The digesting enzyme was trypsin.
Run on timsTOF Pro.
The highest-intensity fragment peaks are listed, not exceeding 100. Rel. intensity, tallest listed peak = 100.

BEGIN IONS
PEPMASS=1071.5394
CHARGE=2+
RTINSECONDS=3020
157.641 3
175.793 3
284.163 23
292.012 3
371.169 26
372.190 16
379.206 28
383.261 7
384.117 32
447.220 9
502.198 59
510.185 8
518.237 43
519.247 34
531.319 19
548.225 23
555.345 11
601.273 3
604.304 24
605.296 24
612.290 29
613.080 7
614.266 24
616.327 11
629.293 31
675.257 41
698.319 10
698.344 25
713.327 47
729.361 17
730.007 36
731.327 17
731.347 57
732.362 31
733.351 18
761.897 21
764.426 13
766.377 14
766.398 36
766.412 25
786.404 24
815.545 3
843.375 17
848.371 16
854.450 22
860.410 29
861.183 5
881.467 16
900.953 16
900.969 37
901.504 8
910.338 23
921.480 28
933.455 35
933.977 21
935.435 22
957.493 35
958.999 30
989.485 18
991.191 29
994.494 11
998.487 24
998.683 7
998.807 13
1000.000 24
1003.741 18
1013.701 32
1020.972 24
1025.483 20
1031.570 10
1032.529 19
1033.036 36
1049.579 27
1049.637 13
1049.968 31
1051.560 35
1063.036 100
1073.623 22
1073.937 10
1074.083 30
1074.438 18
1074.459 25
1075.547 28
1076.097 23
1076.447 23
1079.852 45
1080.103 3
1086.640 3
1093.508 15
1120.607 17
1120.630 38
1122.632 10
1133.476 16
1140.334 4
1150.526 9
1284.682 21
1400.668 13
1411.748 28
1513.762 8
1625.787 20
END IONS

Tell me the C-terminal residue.
The residue is lysine (K).

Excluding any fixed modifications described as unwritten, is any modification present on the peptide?
No, there is none to report.

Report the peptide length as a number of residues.
19 residues in total.

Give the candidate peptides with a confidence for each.
LDNSTTVQYAGLLHHLTMK [good, 95%]

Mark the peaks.
379.206: y3, 614.266: b6-H2O, 731.347: b7, 766.398: y6, 957.493: y17^2, 989.485: b18-H2O^2, 998.487: b18^2, 1031.570: y9-H2O, 1049.579: y9, 1063.036: precursor-NH3^2, 1093.508: b10, 1120.630: y10, 1150.526: b11, 1411.748: y12, 1513.762: b14

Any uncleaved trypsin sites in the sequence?
Missed cleavages: none.

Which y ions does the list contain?
y3, y6, y9, y10, y12 and y17.